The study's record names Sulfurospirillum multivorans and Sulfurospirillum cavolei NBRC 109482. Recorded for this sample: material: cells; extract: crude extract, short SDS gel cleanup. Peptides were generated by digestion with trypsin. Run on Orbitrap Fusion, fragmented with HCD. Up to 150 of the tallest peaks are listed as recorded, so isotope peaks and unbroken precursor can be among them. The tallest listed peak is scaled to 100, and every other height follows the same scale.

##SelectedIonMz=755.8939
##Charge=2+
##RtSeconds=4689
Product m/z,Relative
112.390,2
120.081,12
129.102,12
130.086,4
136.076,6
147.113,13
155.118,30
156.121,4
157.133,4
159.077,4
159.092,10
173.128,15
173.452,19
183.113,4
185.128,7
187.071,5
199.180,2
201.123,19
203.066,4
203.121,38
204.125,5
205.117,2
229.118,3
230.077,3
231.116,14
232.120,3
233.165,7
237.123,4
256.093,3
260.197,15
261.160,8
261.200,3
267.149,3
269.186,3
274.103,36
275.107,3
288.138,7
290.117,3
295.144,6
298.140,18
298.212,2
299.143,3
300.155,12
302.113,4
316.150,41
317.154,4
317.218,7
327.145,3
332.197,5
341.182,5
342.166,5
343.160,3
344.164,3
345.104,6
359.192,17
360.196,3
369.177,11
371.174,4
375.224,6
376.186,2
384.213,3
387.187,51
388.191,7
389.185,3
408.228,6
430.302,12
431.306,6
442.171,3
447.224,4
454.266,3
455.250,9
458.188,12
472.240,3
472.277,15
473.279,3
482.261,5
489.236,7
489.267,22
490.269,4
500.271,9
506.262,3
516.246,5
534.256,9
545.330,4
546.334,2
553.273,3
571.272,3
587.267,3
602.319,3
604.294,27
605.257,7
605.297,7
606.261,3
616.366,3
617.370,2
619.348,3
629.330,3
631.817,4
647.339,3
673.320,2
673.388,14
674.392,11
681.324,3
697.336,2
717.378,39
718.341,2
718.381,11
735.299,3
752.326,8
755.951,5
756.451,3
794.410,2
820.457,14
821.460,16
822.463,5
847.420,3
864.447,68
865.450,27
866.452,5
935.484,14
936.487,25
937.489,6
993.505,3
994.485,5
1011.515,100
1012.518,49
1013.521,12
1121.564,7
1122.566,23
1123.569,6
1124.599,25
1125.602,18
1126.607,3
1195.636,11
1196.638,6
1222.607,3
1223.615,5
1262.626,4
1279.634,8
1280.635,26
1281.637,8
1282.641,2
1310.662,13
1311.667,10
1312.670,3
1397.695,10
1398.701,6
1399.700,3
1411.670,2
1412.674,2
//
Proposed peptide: LSDALFFLDNDLK
Match probability: 99%
Modifications: none
Molecular formula: C70H107N15O22
Theoretical neutral mass: 1509.7715 Da
Mass error: +1.1 ppm
Intensity explained: 65%
Species: Sulfurospirillum multivorans
Precursor neutral mass: 1509.773 Da
Explained peaks: {"120.081": "immonium F", "129.102": "y1-H2O", "130.086": "y1-NH3", "147.113": "y1", "157.133": "AL-CO internal", "159.077": "DA-CO internal", "173.128": "a2", "183.113": "b2-H2O", "185.128": "AL internal", "187.071": "DA internal", "201.123": "b2", "203.066": "SD internal", "229.118": "LD internal", "230.077": "DN internal", "233.165": "LF-CO internal", "256.093": "SDA-H2O internal", "260.197": "y2", "261.160": "LF internal", "261.200": "y2 iso1", "267.149": "FF-CO internal", "274.103": "SDA internal", "275.107": "SDA internal iso1", "295.144": "FF internal", "298.140": "b3-H2O", "299.143": "b3-H2O iso1", "300.155": "DAL internal", "316.150": "b3", "317.154": "b3 iso1", "332.197": "ALF internal", "343.160": "LDN internal", "345.104": "DND internal", "359.192": "y6++", "369.177": "b4-H2O", "375.224": "y3", "376.186": "FLD internal", "387.187": "b4", "388.191": "b4 iso1", "408.228": "LFF internal", "447.224": "DALF internal", "458.188": "LDND internal", "472.240": "y4-NH3", "472.277": "a5", "473.279": "a5 iso1", "482.261": "b5-H2O", "489.267": "y4", "490.269": "y4 iso1", "500.271": "b5", "506.262": "y8++", "587.267": "y5-NH3", "604.294": "y5", "605.297": "y5 iso1", "619.348": "a6", "629.330": "b6-H2O", "647.339": "b6", "717.378": "y6", "718.381": "y6 iso1", "794.410": "b7", "847.420": "y7-NH3", "864.447": "y7", "865.450": "y7 iso1", "866.452": "y7 iso2", "993.505": "y8-H2O", "994.485": "y8-NH3", "1011.515": "y8", "1012.518": "y8 iso1", "1013.521": "y8 iso2", "1124.599": "y9", "1125.602": "y9 iso1", "1126.607": "y9 iso2", "1195.636": "y10", "1196.638": "y10 iso1", "1310.662": "y11", "1311.667": "y11 iso1", "1312.670": "y11 iso2", "1397.695": "y12", "1398.701": "y12 iso1", "1399.700": "y12 iso2"}
Looks chimeric with: VMGTWDFGADLGLK [z=2] - b2 231.116, b3 288.138, y3 317.218, b4 389.185, y4 430.302, y5 545.330, y6 616.366, y7 673.388, y8 820.457, y9 935.484, y10 1121.564, y11 1222.607, y12 1279.634